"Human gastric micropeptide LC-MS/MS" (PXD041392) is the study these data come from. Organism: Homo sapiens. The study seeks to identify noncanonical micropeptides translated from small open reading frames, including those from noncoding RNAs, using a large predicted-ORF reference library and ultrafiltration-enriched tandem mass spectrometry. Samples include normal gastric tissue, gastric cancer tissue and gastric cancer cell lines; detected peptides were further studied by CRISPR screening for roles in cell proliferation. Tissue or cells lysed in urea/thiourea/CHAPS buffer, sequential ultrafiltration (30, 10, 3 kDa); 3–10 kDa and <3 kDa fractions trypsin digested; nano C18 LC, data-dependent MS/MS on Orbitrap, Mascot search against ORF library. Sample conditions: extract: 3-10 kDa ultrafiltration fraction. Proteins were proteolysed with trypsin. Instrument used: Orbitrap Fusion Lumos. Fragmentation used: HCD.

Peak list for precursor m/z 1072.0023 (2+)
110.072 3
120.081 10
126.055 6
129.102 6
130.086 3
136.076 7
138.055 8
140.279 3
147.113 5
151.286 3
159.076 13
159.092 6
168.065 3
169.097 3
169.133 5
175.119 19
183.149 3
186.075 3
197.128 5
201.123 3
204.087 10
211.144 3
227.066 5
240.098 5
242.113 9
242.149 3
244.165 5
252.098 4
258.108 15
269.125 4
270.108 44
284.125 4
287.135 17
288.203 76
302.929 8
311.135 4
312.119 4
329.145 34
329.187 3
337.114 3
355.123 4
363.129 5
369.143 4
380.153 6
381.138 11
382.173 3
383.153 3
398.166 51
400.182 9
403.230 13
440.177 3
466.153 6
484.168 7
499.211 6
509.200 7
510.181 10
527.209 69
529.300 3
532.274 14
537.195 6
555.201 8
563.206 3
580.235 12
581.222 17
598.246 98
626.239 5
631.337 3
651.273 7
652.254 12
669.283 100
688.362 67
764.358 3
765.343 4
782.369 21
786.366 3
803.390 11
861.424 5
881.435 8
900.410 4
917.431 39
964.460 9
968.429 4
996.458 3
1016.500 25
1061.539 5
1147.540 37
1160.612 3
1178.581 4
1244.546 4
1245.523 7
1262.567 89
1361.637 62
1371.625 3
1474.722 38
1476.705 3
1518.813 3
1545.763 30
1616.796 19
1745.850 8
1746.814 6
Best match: [+26.0157]-DQQEAALVDMVNDGVEDLR, 25% or anything else, 75%
Precursor neutral mass: 2141.990 Da
Ion assignments: 175.119 is y1 | 240.098 is internal-QE-H2O | 242.113 is a2 | 252.098 is b2-H2O | 258.108 is internal-QE | 270.108 is b2 | 288.203 is y2 | 311.135 is internal-QEA-H2O | 329.145 is internal-QEA | 380.153 is b3-H2O | 381.138 is b3-NH3 | 398.166 is b3 | 400.182 is internal-QEAA | 403.230 is y3 | 499.211 is a4 | 509.200 is b4-H2O | 510.181 is b4-NH3 | 527.209 is b4 | 532.274 is y4 | 580.235 is b5-H2O | 581.222 is b5-NH3 | 598.246 is b5 | 631.337 is y5 | 651.273 is b6-H2O | 652.254 is b6-NH3 | 669.283 is b6 | 688.362 is y6 | 764.358 is b7-H2O | 765.343 is b7-NH3 | 782.369 is b7 | 786.366 is y7-NH3 | 803.390 is y7 | 881.435 is b8 | 900.410 is y8-NH3 | 917.431 is y8 | 996.458 is b9 | 1016.500 is y9 | 1147.540 is y10 | 1244.546 is y11-H2O | 1262.567 is y11 | 1361.637 is y12 | 1474.722 is y13 | 1545.763 is y14 | 1616.796 is y15 | 1745.850 is y16